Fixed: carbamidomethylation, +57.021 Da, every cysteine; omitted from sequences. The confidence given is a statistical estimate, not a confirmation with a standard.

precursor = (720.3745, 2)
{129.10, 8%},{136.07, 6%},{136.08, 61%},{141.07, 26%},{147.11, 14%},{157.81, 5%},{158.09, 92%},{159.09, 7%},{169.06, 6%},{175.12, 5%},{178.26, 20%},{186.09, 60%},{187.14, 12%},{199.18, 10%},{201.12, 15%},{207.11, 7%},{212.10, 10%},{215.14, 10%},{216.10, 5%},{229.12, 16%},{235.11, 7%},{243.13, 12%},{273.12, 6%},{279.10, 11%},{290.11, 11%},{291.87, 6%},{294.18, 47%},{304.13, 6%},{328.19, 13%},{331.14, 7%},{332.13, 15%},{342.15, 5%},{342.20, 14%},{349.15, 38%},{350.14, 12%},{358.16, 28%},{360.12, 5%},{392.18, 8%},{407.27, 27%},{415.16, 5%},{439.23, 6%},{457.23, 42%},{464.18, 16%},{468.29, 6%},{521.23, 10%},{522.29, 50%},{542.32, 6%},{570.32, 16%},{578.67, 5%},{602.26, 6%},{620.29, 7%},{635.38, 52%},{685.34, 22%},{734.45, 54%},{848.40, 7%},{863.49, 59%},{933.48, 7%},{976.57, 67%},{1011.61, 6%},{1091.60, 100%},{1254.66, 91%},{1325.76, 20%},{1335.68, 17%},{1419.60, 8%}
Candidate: NAYDLEVIDIFK, probability 0.99
Elemental formula: C67H102N14O21; Intensity explained: 79%; Cleavages seen: 10 of 11; From protein: Poly [ADP-ribose] polymerase 1 (Parp1, P11103); Protein positions: 826-837; Termini: one end was not made by the enzyme
Fragment assignments:
129.10 y1-H2O
136.08 imm Y
147.11 y1
158.09 a2
169.06 b2-NH3
186.09 b2
201.12 internal-DL-CO
207.11 internal-AY-CO
215.14 internal-LE-CO
229.12 internal-DL
235.11 internal-AY
243.13 internal-LE
279.10 internal-YD
294.18 y2
328.19 internal-VID
331.14 b3-H2O
332.13 b3-NH3
342.20 internal-LEV
349.15 b3
350.14 internal-AYD
358.16 internal-DLE
392.18 internal-YDL
407.27 y3
457.23 internal-DLEV
464.18 b4
521.23 internal-YDLE
522.29 y4
635.38 y5
734.45 y6
863.49 y7
976.57 y8
1091.60 y9
1254.66 y10

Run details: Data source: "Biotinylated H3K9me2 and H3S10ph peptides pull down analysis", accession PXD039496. Sample origin: Mus musculus. Sample conditions: strain: EGFP-SSC cell line; material: spermatogonial stem cell lysate; time: 48 h differentiation co-culture; extract: biotin-streptavidin peptide pull-down, on-bead digest. The proteins had been digested by trypsin. Run on Orbitrap Fusion Lumos. Processing: isotope clusters collapsed and converted to charge 1; other peaks left as measured.